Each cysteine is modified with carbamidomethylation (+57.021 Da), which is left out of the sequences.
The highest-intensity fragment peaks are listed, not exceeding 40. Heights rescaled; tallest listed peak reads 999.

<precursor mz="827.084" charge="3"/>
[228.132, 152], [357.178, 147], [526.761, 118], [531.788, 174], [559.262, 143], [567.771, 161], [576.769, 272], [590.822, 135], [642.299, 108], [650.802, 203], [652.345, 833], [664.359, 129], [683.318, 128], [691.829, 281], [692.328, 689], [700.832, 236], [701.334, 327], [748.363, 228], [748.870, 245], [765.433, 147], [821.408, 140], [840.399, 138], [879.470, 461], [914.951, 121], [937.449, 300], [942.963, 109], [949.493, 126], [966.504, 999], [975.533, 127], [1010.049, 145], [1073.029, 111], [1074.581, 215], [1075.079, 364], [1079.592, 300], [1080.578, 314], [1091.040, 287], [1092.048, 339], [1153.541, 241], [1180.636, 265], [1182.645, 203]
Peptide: not identified

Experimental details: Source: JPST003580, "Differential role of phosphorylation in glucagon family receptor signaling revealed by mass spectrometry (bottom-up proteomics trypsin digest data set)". The biological material was derived from Homo sapiens. The proteins underwent trypsin digestion.